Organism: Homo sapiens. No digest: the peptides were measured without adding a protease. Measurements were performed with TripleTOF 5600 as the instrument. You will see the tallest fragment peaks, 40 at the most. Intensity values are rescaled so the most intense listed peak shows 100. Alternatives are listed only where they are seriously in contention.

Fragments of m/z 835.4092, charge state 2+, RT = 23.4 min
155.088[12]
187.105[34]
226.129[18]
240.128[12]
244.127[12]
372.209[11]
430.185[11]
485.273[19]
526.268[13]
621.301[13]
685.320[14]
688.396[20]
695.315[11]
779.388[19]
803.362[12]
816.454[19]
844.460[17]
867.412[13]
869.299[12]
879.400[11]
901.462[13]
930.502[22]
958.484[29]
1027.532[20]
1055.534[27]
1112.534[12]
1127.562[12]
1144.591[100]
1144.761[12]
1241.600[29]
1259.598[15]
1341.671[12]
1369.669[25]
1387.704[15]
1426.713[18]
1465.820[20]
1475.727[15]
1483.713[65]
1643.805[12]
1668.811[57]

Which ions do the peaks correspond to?
y2: 187.105
y3: 244.127
y10: 1144.591
y11: 1259.598
b7: 779.388
b9: 1055.534
b10: 1241.600
b10^2: 621.301
b11: 1369.669
b12: 1426.713
b13: 1483.713
y10-NH3: 1127.562
a9: 1027.532
a11: 1341.671

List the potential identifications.
GPQQDPRLYWQGGPA
Match confidence: 0.99

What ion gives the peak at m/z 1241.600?
m/z 1241.600 is b10: the first 10 residues (GPQQDPRLYW), charge 1+.